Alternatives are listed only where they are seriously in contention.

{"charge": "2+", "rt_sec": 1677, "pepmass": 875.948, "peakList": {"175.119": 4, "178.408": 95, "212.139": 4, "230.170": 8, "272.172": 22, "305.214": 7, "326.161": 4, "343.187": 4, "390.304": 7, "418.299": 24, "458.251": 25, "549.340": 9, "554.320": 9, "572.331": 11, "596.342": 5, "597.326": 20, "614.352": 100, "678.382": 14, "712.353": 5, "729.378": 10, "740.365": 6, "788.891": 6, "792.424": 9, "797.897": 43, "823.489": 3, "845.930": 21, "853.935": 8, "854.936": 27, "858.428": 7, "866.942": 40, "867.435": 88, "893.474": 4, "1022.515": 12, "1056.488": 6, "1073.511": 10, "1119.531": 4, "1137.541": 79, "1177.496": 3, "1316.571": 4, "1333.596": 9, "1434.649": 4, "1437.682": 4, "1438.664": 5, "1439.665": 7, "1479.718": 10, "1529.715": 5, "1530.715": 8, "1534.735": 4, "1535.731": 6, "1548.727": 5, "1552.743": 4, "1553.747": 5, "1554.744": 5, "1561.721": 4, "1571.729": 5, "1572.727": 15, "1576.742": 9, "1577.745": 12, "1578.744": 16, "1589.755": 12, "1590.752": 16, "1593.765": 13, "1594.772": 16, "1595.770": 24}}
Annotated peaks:
ion	m/z
y1	175.119
y2	272.172
y4	614.352
y5	729.378
y6	858.428
y8	1073.511
y10	1333.596
b1	418.299
b2	549.340
b3	678.382
b4	792.424
b5	893.474
b6	1022.515
b7	1137.541
b9	1479.718
b9++	740.365
b10++	788.891
y4-H2O	596.342
y4-NH3	597.326
y5-NH3	712.353
y8-NH3	1056.488
y10-NH3	1316.571
b7-H2O	1119.531
a1	390.304
p-H2O++	866.942
p-NH3++	867.435
WR internal	343.187
tag ion	305.214
Best hit: (+304.21)-LMENTEDWRPR
Certainty: 0.99
Next best: none found
PTMs: a TMTpro tag on the N-terminus
Theoretical neutral mass: 1749.8793 Da
Protein's organism: Homo sapiens
Precursor neutral mass: 1749.881 Da
Order not shown by the fragments: W8-R9

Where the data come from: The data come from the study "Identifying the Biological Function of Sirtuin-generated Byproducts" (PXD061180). This sample is of Homo sapiens origin. The sample: strain: HCT116; material: cell lysate; extract: soluble fraction after 48-58 °C heat gradient; multiplexed treatments: water control, O-acetyl-ADP-ribose, ADP-ribose, nicotinamide, NAD, AMP (1 mM each). The proteins were cleaved with trypsin. MS/MS on Orbitrap Fusion Lumos, fragmentation by HCD.